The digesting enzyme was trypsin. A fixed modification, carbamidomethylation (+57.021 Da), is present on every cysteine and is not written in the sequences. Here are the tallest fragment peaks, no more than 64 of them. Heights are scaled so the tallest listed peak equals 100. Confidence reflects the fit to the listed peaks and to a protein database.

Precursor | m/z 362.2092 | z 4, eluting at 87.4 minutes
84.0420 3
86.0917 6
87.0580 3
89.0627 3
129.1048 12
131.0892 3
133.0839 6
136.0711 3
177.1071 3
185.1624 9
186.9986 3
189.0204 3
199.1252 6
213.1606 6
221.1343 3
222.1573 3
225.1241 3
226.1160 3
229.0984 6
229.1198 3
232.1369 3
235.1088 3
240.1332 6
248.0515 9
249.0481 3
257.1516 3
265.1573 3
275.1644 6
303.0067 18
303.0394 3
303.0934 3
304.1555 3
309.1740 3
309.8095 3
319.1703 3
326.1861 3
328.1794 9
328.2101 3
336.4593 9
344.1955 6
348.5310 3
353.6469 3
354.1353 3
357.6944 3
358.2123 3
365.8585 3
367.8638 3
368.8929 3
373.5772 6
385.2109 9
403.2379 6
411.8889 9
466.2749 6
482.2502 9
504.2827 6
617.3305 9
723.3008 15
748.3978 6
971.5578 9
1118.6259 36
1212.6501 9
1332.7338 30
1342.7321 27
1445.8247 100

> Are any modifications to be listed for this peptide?
None to report.

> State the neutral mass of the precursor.
1444.808 Da, found by subtracting 1.00728 from the m/z and multiplying the difference by 4.

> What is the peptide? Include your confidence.
LVDNKKPFTQQK
ID confidence: confident
Alternative assignments: n/a

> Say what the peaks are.
immonium Q-NH3	84.0420
immonium N	87.0580
y1-H2O	129.1048
a2	185.1624
b2	213.1606
y2	275.1644
y10++++	309.1740
y5++	326.1861
b3	328.1794
b9+++	348.5310
precursor-H2O++++	357.6944
y3	403.2379
y10+++	411.8889
y4	504.2827
y10++	617.3305
y6	748.3978
y9	1118.6259
y11	1332.7338
precursor	1445.8247